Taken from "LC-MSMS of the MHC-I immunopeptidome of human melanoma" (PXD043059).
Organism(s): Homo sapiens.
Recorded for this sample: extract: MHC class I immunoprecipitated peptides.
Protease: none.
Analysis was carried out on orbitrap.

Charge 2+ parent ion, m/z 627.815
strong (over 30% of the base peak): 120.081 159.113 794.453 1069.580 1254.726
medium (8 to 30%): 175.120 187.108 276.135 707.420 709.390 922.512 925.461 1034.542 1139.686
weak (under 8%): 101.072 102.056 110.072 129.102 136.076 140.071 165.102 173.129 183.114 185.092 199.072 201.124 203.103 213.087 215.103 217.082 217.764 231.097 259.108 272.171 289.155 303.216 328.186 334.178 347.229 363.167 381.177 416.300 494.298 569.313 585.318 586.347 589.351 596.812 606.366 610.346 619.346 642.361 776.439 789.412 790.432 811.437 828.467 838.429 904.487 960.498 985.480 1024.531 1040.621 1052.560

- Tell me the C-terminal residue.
  The residue is lysine (K).

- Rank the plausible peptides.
  ETVSESQFSLK
Certainty: firm, 99%

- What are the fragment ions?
  101.072	imm(Q)
102.056	a1
120.081	imm(F)
129.102	y1-H2O
203.103	a2
213.087	b2-H2O
231.097	b2
347.229	y3
494.298	y4
709.390	y6
838.429	y7
925.461	y8
1024.531	y9

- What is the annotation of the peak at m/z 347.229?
  m/z 347.229 represents y3, namely the last 3 residues (SLK), charge 1+.

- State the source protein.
  Mitoguardin 1 (MIGA1, Q8NAN2), residues 36 to 46.

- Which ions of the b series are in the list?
  b2.

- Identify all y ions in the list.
  y3, y4, y6, y7, y8 and y9.